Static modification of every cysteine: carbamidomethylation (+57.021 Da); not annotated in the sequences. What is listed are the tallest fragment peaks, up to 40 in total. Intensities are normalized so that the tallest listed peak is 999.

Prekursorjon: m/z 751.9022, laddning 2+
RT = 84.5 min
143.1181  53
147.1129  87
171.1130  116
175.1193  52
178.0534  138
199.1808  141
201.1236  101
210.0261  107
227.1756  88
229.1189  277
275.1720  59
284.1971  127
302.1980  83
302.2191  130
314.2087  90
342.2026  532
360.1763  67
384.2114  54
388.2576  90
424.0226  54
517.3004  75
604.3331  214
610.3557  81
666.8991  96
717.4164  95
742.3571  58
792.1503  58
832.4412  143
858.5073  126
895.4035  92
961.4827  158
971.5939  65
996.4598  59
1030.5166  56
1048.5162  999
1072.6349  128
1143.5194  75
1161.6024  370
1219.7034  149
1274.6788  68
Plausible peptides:
1) LDIISEDISELQK | high
Modified residues: none | Bond coverage: 11 of 12 | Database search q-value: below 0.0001 | From protein: Nucleoporin p54 (NUP54, Q7Z3B4) | Protein positions: 351-363 | Organism: Homo sapiens | Precursor neutral mass: 1501.790 Da | Order taken from the database: L1-D2
Identified fragments: 147.11 y_1 +K, 275.17 y_2 +Q, 388.26 y_3 +L, 517.30 y_4 +E, 604.33 y_5 +S, 717.42 y_6 +I, 832.44 y_7 +D, 961.48 y_8 +E, 1048.52 y_9 +S, 1161.60 y_10 +I, 1274.68 y_11 +I, 229.12 b_2 +LD, 342.20 b_3 +I, 1030.52 y_9-H2O, 201.12 a_2, 314.21 a_3, 199.18 internal II-CO, 227.18 internal II

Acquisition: The sample material stems from Homo sapiens. Experimental condition: strain: NB4; material: cells; extract: neutravidin pulldown of biotinylated proteins; method: BioID, label-free DDA, Q Exactive HF-X. The protease here was trypsin. Tandem mass spectra were obtained by HCD.